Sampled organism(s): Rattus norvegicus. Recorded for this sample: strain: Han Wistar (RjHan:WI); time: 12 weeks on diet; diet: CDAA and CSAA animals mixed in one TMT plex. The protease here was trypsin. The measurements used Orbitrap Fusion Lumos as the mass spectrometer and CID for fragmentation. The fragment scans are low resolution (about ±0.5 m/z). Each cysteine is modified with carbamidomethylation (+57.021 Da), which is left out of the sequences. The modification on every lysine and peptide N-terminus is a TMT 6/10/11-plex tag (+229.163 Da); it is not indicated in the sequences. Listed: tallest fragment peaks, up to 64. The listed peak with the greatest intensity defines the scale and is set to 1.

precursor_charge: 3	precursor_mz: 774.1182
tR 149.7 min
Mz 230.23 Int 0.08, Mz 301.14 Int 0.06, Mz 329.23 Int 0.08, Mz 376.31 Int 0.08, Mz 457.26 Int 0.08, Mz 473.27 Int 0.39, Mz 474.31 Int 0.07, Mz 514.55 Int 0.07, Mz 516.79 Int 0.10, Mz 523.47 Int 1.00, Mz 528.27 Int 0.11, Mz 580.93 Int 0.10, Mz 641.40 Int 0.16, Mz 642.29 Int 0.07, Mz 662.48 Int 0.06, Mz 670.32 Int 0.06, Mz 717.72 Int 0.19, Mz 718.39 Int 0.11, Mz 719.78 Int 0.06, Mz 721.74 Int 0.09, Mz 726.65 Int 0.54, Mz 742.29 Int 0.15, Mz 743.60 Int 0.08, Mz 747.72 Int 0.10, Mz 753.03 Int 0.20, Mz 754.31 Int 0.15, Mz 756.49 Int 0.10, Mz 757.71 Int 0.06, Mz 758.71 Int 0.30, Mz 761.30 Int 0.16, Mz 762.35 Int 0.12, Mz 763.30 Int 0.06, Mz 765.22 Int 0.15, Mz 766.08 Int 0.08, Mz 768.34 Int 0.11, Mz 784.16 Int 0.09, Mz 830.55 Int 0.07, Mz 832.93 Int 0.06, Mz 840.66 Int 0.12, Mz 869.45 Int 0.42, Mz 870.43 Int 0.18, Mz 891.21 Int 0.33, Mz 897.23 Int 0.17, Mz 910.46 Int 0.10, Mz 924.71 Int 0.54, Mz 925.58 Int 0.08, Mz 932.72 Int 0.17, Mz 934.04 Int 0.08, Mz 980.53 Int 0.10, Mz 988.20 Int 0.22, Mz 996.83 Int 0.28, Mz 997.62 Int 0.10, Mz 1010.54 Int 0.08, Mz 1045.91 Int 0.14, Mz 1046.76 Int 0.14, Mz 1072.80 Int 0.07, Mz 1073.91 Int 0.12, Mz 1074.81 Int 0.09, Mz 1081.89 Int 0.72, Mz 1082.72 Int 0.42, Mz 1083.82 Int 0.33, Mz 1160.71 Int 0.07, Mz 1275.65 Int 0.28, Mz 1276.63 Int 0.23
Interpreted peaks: 301.14 [a1], 329.23 [b1], 376.31 [y1], 457.26 [b2], 473.27 [y2], 474.31 [y2 13C], 523.47 [y5^2+], 528.27 [b3], 580.93 [b8^2+ or y6^2+], 641.40 [b4], 642.29 [b4 13C], 662.48 [y7^2+], 726.65 [y8^2+], 768.34 [precursor-H2O^3+], 784.16 [y9^2+], 830.55 [y3], 840.66 [y10^2+], 869.45 [b6], 870.43 [b6 13C], 897.23 [y11^2+], 924.71 [b12^2+], 932.72 [y12^2+], 980.53 [b7-NH3], 996.83 [y13^2+], 1275.65 [b9], 1276.63 [b9 13C]
Sequence: VQALLDQYN(deam)SQKPK
Confidence: 98%
Calculated mass: 2319.3407 Da | Mass error: -3.4 ppm | Share of listed intensity explained: 50% | From protein: Catalase (Cat, P04762) | Order taken from the database: Y8-N9, S10-Q11